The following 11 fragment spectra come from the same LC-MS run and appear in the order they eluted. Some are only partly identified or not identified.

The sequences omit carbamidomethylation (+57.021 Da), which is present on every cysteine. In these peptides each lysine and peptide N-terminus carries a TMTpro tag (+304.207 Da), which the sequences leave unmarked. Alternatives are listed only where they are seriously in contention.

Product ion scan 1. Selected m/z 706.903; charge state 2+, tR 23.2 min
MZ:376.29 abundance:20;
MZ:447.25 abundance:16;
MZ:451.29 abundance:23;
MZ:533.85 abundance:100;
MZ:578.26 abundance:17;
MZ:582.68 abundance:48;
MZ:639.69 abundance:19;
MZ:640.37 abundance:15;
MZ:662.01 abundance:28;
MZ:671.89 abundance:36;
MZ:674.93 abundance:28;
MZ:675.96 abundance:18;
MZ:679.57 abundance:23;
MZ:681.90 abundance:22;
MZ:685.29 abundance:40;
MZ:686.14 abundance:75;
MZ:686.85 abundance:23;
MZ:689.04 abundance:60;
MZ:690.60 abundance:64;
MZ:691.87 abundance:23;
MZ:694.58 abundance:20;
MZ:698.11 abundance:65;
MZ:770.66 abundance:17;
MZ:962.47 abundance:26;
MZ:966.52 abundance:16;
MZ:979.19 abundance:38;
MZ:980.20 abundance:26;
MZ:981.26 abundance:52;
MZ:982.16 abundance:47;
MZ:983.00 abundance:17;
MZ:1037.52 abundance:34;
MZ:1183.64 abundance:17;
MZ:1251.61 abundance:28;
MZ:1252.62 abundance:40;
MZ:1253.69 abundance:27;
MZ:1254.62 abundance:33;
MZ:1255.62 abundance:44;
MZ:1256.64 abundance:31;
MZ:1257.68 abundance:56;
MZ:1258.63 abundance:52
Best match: AASANNEK
Est. probability: 98%
Competing matches: -
Matched intensity: 16%
From protein: Gamma-aminobutyric acid receptor subunit beta-2 (GABRB2, P47870)
Peak annotations:
376.29  b1
447.25  b2
451.29  y1
694.58  y3
698.11  parent-H2O++
962.47  b7
966.52  y6
1037.52  y7

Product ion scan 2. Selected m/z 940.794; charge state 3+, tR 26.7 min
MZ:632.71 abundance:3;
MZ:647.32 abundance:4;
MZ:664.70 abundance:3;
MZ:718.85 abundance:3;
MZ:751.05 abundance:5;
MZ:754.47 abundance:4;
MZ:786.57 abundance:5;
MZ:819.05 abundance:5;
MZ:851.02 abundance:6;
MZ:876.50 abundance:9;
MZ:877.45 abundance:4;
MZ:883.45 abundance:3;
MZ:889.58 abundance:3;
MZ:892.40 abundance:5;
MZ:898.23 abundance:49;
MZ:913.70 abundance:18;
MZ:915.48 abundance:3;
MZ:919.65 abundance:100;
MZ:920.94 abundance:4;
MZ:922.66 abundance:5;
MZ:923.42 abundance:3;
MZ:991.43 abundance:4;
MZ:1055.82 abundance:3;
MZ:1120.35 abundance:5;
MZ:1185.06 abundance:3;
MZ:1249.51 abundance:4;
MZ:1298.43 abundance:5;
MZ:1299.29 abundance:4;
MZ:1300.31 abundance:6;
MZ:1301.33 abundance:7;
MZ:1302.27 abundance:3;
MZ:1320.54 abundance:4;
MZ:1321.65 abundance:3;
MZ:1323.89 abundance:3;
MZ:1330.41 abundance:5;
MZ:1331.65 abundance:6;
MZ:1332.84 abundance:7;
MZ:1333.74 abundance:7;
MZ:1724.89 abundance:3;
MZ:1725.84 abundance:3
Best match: M[Oxidation]KPAM[Oxidation]ETAAEENTEQSQER
Est. probability: 90%
Competing matches: -
Matched intensity: 14%
From protein: Neuronal membrane glycoprotein M6-b (GPM6B, Q13491)
Peak annotations:
647.32  y5
751.05  b8++
786.57  b9++
851.02  b10++
915.48  b11++
991.43  y8
1120.35  y9
1185.06  y18++
1249.51  y10
1320.54  y11
1321.65  y11 M+1

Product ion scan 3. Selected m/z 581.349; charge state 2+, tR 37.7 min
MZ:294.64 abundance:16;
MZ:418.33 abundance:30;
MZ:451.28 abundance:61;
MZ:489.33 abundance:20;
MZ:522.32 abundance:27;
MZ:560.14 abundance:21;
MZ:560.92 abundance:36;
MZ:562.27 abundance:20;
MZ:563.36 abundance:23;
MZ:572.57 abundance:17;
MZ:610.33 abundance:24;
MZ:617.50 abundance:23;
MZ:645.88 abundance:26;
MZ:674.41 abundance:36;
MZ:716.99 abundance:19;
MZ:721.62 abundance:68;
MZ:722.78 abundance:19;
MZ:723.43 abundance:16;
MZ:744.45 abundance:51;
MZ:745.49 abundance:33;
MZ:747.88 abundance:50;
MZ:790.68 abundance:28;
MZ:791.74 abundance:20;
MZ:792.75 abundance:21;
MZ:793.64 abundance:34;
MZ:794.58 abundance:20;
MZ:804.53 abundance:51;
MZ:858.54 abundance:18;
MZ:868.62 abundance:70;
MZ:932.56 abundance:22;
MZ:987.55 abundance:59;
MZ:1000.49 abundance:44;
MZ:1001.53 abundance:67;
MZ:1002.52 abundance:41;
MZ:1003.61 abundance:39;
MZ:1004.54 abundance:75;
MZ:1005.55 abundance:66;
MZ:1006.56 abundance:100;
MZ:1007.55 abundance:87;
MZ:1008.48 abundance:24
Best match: IAQQLER
Est. probability: 45%
Competing matches: LAQQLER, 45%
Peak annotations (best match):
418.33  b1
489.33  b2
572.57  parent-H2O++
617.50  b3
744.45  y6
858.54  b5
987.55  b6

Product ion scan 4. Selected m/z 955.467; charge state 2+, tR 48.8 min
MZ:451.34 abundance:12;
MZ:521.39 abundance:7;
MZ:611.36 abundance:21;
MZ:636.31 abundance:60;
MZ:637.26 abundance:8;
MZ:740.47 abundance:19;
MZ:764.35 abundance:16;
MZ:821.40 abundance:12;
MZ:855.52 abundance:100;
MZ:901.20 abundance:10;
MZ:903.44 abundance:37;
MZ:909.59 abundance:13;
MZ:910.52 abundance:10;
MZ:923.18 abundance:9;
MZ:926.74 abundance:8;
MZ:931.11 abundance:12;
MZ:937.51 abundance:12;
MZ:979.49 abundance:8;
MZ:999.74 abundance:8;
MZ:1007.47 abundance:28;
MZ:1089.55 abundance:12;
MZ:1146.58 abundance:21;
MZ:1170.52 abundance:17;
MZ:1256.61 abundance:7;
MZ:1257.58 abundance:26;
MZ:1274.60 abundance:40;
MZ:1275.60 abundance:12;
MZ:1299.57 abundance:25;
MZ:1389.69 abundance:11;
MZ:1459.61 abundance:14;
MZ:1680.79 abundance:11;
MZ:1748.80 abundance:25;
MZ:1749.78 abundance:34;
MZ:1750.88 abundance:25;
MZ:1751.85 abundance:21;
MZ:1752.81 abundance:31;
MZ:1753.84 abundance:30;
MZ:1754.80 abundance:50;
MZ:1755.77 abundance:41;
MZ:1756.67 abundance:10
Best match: SEDQGWYECK
Est. probability: 99%
Competing matches: -
Matched intensity: 47%
From protein: Protein turtle homolog B (IGSF9B, Q9UPX0)
Peak annotations:
451.34  y1
521.39  b2
611.36  y2
636.31  b3
637.26  b3 M+1
740.47  y3
764.35  b4
821.40  b5
903.44  y4
979.49  a6
1007.47  b6
1089.55  y5
1146.58  y6
1170.52  b7
1256.61  y7-H2O
1257.58  y7-NH3
1274.60  y7
1275.60  y7 M+1
1299.57  b8
1389.69  y8
1459.61  b9

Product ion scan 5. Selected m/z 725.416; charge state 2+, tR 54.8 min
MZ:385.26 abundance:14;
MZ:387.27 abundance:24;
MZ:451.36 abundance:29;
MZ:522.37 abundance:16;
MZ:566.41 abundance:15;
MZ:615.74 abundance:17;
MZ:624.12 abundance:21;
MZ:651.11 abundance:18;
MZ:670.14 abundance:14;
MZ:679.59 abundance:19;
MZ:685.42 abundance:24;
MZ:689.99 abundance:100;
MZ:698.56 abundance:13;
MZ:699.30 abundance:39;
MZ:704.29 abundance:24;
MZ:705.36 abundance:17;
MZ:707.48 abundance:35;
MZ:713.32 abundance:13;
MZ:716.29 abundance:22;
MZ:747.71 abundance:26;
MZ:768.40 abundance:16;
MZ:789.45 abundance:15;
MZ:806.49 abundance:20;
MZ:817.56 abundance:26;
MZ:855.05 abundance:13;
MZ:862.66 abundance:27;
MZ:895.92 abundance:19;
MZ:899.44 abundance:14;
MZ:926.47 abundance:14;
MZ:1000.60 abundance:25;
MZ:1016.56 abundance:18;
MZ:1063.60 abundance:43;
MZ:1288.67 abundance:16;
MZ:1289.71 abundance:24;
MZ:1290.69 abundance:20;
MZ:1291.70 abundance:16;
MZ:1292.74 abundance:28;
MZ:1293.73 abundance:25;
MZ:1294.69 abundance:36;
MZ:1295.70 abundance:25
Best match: ESLQSVDVLR
Est. probability: 60%
Competing matches: -
Peak annotations:
387.27  y3
716.29  parent-H2O++
1016.56  y9
1063.60  b7

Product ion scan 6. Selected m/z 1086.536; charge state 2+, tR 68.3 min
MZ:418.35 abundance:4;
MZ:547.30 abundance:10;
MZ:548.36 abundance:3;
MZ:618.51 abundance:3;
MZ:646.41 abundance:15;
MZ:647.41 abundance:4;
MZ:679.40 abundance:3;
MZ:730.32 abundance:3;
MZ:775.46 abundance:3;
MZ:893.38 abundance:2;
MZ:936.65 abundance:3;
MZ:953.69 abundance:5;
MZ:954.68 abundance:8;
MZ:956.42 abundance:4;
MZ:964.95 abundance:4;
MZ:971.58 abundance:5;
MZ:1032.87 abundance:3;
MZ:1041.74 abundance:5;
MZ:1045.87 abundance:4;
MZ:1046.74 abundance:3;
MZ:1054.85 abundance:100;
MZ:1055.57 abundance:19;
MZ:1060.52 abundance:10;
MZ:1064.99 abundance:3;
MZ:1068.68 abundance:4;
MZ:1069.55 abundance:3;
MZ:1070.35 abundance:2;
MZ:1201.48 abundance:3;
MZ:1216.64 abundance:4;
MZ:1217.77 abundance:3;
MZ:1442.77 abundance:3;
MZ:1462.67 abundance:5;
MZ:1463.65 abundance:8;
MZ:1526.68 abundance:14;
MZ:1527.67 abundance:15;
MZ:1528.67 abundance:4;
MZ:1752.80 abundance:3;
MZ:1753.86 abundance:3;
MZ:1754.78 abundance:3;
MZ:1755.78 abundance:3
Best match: LEVPVEMNPEGYM[Oxidation]TSR
Est. probability: 90%
Competing matches: -
Matched intensity: 32%
From protein: Basal cell adhesion molecule (BCAM, P50895)
Peak annotations:
418.35  b1
547.30  b2
548.36  b2 M+1
618.51  a3
646.41  b3
647.41  b3 M+1
730.32  y6
953.69  b6-H2O
956.42  y8
971.58  b6
1201.48  y10
1216.64  b8
1217.77  b8 M+1
1442.77  b10
1526.68  y13
1527.67  y13 M+1

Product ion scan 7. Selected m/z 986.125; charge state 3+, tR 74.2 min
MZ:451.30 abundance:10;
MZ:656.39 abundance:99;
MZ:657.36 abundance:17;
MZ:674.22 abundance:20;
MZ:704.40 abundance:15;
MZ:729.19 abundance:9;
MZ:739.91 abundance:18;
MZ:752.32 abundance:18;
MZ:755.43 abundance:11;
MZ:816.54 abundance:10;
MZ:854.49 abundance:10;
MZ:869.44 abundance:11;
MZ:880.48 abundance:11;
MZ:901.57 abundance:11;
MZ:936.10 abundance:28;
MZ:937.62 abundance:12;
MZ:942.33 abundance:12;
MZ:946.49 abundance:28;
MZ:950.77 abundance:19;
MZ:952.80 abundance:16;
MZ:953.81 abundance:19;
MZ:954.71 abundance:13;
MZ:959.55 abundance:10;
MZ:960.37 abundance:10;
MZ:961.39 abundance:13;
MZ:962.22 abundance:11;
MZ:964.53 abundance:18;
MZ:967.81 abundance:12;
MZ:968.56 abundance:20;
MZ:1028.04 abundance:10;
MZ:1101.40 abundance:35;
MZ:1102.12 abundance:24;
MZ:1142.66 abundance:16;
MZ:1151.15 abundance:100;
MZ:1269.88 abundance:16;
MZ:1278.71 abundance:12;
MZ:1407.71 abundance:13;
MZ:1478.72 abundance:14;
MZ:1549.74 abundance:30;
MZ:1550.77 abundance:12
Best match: YADIESSNYMAPYDNYVPSAPER
Est. probability: 60%
Competing matches: -
Peak annotations:
656.39  y6
657.36  y6 M+1
704.40  y12++
739.91  y13++
755.43  y7
901.57  y8-NH3
1101.40  b16++
1151.15  b17++
1278.71  b20++
1407.71  y12
1478.72  b10 or y13
1549.74  b11
1550.77  b11 M+1

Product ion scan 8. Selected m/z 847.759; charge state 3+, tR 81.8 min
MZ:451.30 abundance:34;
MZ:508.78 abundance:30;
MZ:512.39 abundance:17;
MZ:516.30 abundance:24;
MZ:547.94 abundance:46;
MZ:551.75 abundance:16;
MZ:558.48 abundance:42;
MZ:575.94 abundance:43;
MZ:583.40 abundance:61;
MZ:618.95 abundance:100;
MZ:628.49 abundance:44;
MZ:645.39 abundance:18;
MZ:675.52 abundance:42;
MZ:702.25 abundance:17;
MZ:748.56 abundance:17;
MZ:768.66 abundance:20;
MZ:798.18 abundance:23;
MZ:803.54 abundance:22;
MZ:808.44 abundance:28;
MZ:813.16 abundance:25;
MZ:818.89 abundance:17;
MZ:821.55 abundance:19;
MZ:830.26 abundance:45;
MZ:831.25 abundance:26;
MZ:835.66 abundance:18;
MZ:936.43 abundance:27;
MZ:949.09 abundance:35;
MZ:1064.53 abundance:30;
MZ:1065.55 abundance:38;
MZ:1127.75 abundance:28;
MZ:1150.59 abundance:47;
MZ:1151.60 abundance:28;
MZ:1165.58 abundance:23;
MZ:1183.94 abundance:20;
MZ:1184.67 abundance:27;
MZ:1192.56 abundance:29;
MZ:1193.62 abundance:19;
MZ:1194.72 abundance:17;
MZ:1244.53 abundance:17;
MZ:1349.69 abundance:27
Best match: DSCVQEAAALQQQYEDILR
Est. probability: 90%
Competing matches: -
Matched intensity: 49%
From protein: Nesprin-1 (SYNE1, Q8NF91)
Peak annotations:
512.39  b6++
516.30  y4
547.94  b7++
583.40  b8++
618.95  b9++
645.39  y5
675.52  b10++
803.54  b12++
808.44  y6
936.43  y7
949.09  b14++
1064.53  y8
1127.75  b17++
1165.58  b8
1183.94  b18++
1192.56  y9
1193.62  y9 M+1
1349.69  b10

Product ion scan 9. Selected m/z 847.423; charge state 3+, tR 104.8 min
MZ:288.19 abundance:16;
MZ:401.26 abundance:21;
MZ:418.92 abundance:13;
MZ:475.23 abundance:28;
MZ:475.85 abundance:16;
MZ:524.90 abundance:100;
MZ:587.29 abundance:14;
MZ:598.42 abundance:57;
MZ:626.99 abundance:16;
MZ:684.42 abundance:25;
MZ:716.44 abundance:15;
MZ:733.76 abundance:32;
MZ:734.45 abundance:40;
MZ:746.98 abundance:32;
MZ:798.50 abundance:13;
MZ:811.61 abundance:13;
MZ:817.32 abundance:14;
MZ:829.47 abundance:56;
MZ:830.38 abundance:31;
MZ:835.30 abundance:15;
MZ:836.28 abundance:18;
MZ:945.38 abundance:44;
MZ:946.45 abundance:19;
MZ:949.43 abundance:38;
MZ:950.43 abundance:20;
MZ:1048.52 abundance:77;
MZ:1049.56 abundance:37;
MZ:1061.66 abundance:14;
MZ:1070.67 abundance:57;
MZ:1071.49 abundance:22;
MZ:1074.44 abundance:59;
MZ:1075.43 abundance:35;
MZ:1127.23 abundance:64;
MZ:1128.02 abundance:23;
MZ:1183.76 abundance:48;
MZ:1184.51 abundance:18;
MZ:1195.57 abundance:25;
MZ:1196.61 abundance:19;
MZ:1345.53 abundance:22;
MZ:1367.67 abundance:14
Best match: CLEELVFGDVENDEDALLR
Est. probability: 99%
Competing matches: -
Matched intensity: 79%
From protein: U3 small nucleolar RNA-associated protein 18 homolog (UTP18, Q9Y5J1)
Peak annotations:
288.19  y2
401.26  y3
475.23  b5++
524.90  b6++
587.29  y5
598.42  b7++
626.99  b8++
684.42  b9++
716.44  y6
733.76  b10++
746.98  y13++
798.50  b11++
836.28  b4
945.38  y8
946.45  y8 M+1
949.43  b5
950.43  b5 M+1
1048.52  b6
1049.56  b6 M+1
1061.66  b16-H2O++
1070.67  b16++
1074.44  y9
1075.43  y9 M+1
1127.23  b17++
1183.76  b18++
1195.57  b7
1196.61  b7 M+1
1345.53  y12
1367.67  b9

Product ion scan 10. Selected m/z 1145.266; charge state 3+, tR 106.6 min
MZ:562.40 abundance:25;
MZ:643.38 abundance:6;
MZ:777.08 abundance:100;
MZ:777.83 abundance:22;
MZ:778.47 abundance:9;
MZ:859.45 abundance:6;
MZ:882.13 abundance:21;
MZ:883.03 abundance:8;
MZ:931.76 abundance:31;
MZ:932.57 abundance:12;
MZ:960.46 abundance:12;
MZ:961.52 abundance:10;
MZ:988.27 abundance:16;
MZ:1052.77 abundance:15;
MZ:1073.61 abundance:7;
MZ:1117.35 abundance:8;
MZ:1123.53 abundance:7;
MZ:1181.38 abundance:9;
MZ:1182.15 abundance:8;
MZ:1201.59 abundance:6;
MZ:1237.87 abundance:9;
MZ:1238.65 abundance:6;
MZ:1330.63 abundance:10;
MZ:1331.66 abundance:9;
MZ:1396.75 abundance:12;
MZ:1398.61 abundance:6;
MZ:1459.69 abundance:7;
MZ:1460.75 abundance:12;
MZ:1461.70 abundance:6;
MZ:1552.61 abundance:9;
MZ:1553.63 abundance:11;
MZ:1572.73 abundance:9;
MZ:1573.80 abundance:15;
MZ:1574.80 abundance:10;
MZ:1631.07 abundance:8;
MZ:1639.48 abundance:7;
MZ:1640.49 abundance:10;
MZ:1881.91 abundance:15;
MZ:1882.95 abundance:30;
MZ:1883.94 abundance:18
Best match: SSRPEFDWQDPLVLEEQLTTDEILIR
Est. probability: 99%
Competing matches: -
Matched intensity: 71%
From protein: Glutaryl-CoA dehydrogenase, mitochondrial (GCDH, Q92947)
Peak annotations:
562.40  b7++
643.38  y5
777.08  b10++
777.83  y13-H2O++
859.45  y7
882.13  b12++
931.76  b13++
960.46  y8
988.27  b14++
1052.77  b15++
1073.61  y9
1117.35  b16++
1123.53  b7
1181.38  b17++
1201.59  y10
1237.87  b18++
1330.63  y11
1331.66  y11 M+1
1459.69  y12
1460.75  b22++
1552.61  b10
1553.63  b10 M+1
1572.73  y13
1573.80  b24++
1881.91  y16

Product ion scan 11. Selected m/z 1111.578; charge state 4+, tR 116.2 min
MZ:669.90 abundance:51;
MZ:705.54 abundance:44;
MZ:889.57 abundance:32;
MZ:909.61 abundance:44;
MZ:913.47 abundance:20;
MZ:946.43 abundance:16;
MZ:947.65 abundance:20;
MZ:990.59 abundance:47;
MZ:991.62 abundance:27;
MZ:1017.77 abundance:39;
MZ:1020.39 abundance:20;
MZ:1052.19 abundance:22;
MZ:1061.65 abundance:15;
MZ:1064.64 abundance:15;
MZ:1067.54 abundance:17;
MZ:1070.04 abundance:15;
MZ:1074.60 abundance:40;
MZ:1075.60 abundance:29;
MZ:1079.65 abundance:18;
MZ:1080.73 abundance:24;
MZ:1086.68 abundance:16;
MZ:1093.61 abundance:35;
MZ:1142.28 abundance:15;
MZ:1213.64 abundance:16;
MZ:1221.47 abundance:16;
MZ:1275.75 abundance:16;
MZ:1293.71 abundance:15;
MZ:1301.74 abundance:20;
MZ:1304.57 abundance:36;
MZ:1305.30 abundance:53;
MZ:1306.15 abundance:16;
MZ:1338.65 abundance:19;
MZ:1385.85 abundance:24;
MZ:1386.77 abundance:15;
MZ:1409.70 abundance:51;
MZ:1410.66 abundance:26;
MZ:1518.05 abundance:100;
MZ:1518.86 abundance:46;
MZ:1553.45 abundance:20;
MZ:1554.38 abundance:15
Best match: SYDDQLAQIAPETVPEDFILGIEDDTSSVTPVELK
Est. probability: 60%
Competing matches: -
Peak annotations:
705.54  b10++
889.57  y5
913.47  b5
947.65  y15++
990.59  y6
991.62  y6 M+1
1275.75  b20++
1304.57  y21++ or b21++
1338.65  b9
1409.70  b10
1410.66  b10 M+1
1518.05  y25++
1553.45  y26++

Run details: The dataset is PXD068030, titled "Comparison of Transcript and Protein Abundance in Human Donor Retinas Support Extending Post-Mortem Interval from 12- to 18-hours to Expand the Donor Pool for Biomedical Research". Organism(s): Homo sapiens. Sample details: material: retina (macular punch inferior to fovea); mixed in multiplex: post-mortem interval 12 h and 18 h, 7 donors; fraction: high pH fraction 21% acetonitrile. Proteins were proteolysed with trypsin. Instrument = Orbitrap Eclipse; fragmentation = CID. Low-resolution MS/MS; allow 0.5 m/z on fragment masses.